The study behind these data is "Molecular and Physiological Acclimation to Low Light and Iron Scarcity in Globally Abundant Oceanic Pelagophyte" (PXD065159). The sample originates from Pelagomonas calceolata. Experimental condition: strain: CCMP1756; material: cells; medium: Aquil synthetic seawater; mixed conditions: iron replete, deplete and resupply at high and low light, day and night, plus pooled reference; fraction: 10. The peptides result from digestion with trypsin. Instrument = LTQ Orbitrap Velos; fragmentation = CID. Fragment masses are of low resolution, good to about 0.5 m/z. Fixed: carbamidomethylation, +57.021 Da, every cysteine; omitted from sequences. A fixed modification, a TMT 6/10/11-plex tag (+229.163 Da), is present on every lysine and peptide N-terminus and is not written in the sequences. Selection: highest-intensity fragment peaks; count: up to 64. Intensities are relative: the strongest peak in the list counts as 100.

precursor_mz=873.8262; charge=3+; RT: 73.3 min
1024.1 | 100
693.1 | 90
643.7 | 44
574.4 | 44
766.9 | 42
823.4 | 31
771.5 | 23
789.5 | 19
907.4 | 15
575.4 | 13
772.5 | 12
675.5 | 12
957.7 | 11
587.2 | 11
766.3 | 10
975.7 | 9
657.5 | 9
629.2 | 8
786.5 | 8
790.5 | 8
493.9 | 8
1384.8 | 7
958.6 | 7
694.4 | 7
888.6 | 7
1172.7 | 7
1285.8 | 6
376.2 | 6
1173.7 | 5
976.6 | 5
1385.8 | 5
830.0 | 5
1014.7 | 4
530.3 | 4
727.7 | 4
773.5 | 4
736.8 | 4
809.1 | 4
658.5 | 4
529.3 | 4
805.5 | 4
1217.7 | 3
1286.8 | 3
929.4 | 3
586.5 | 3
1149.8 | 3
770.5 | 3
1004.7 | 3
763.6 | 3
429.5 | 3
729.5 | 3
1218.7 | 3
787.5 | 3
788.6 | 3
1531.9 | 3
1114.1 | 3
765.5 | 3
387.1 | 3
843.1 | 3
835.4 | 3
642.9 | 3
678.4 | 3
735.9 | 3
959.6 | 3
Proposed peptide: INESIAEADIVFISVNTPTK
Reliability: 0.99
Other contenders: -
Modified residues: only the fixed ones; Formula: C112[13C]8H197N25[15N]2O37; Precursor mass error: -0.2 ppm; Intensity explained: 64%; Neutral mass: 2618.457 Da; Order taken from the database: I1-E3, S4-I5, A6-D9, P18-T19
Identified fragments:
m/z 376.2: y(1) +K
m/z 574.4: y(3) +PT
m/z 675.5: y(4) +T
m/z 789.5: y(5) +N
m/z 888.6: y(6) +V
m/z 975.7: y(7) +S
m/z 586.5: b(3) +INE
m/z 786.5: b(5) +SI
m/z 1172.7: b(9)
m/z 1285.8: b(10) +I
m/z 643.7: b(10) 2+
m/z 1384.8: b(11) +V
m/z 693.1: b(11) 2+
m/z 1531.9: b(12) +F
m/z 766.9: b(12) 2+
m/z 823.4: b(13) 2+ +I
m/z 657.5: y(4)-H2O
m/z 771.5: y(5)-H2O
m/z 957.7: y(7)-H2O
m/z 1217.7: y(9)-H2O
m/z 907.4: b(15)-H2O 2+
m/z 1014.7: b(17)-H2O 2+
m/z 575.4: y(3) isotope
m/z 787.5: b(5) isotope
m/z 790.5: y(5) isotope
m/z 976.6: y(7) isotope
m/z 1173.7: b(9) isotope
m/z 1286.8: b(10) isotope
m/z 1385.8: b(11) isotope